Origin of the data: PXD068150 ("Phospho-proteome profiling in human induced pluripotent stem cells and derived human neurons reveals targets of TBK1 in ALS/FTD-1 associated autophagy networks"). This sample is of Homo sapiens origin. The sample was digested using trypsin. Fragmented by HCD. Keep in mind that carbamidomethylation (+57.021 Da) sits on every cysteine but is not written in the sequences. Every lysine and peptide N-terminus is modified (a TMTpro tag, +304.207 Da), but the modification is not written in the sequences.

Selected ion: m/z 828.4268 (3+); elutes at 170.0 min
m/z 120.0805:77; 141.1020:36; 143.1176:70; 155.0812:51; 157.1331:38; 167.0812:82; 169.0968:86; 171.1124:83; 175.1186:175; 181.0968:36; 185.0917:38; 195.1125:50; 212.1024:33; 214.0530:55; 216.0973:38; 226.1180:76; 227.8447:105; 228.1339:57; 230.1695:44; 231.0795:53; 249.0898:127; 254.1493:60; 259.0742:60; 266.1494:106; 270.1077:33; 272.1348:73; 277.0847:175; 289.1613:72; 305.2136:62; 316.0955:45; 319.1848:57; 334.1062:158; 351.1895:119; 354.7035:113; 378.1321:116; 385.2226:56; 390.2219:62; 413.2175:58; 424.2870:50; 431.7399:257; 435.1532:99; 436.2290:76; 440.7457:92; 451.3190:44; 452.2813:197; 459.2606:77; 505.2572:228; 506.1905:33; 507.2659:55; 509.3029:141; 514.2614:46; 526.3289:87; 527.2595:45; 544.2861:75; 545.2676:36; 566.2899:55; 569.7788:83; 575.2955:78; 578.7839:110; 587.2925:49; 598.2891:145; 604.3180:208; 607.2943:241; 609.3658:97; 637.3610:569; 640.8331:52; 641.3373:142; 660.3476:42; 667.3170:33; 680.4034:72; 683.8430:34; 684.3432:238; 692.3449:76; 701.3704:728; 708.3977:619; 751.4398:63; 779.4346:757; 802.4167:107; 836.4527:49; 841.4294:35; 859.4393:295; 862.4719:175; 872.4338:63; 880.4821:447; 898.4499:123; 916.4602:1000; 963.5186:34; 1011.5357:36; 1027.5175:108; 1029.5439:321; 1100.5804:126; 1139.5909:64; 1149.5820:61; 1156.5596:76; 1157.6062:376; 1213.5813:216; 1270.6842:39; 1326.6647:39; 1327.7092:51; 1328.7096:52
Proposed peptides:
- FGQAATM[Oxidation]EGIGAIGGTPPAFNR (99%)
Modifications: oxidation on M7 | Intensity explained: 76% | Bond coverage: 21 of 21 | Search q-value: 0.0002 | Protein match: Non-POU domain-containing octamer-binding protein (NONO, Q15233) | Species: Homo sapiens | Precursor neutral mass: 2482.259 Da | Residues whose order the peaks leave open: none
Peak assignments:
mz,ion
120.0805,imm. F
141.1020,internal PA-CO
143.1176,internal GI-CO
169.0968,internal PA
171.1124,internal GI
175.1186,y1
195.1125,internal PP
216.0973,internal GGT
228.1339,internal GIG
231.0795,internal TM[Oxidation]-H2O
249.0898,internal TM[Oxidation]
259.0742,internal M[Oxidation]E-H2O
266.1494,internal PPA
272.1348,y2-NH3
277.0847,internal M[Oxidation]E
289.1613,y2
305.2136,cleaved tag
316.0955,internal M[Oxidation]EG-H2O
334.1062,internal M[Oxidation]EG
351.1895,y6++
378.1321,internal TM[Oxidation]E
413.2175,internal PPAF
424.2870,a1
435.1532,internal TM[Oxidation]EG
436.2290,y3
452.2813,b1
507.2659,y4
509.3029,b2
527.2595,internal PPAFN
587.2925,y5-NH3
604.3180,y5
609.3658,a3
637.3610,b3
680.4034,a4
684.3432,y6-NH3
701.3704,y6
708.3977,b4
751.4398,a5
779.4346,b5
802.4167,y7
841.4294,y8-H2O
859.4393,y8
862.4719,b6-H2O
880.4821,b6
898.4499,y9-H2O
916.4602,y9
963.5186,b7-CH4SO
1011.5357,y10-H2O
1027.5175,b7
1029.5439,y10
1100.5804,y11
1139.5909,y12-H2O
1149.5820,b9-CH4SO
1156.5596,b8
1157.6062,y12
1213.5813,b9
1270.6842,y13
1326.6647,b10
1327.7092,y14
1328.7096,y14 iso1